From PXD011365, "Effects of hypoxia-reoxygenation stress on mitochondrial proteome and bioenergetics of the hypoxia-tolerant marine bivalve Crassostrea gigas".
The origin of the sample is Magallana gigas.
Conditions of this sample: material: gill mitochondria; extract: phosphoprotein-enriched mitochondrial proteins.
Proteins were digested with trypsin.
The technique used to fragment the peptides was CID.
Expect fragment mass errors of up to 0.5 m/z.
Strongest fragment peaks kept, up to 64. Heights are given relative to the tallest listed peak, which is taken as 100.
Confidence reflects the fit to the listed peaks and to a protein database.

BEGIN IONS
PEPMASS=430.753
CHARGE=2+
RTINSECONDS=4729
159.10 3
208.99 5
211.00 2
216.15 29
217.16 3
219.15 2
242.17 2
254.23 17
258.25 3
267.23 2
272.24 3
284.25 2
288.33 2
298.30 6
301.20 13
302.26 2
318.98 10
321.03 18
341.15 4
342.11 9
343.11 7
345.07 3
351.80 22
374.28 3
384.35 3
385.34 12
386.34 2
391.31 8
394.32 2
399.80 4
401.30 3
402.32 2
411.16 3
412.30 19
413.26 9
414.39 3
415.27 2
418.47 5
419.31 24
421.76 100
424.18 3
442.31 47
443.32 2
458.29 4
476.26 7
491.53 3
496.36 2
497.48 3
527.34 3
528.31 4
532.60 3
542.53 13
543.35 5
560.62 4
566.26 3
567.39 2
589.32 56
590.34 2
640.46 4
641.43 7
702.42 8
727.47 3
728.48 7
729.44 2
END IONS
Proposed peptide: GTLFGPLR (confidence 99%)
Modifications: none; Molecular formula: C40H65N11O10; Explained intensity: 55%; Measured neutral mass: 859.491 Da
Fragment assignments:
288.33 y2
385.34 y3
442.31 y4
589.32 y5
702.42 y6
351.80 y6^2
159.10 b2
272.24 b3
419.31 b4
476.26 b5
254.23 b3-H2O
401.30 b4-H2O
458.29 b5-H2O
421.76 precursor-H2O^2
386.34 y3 iso1
443.32 y4 iso1
590.34 y5 iso1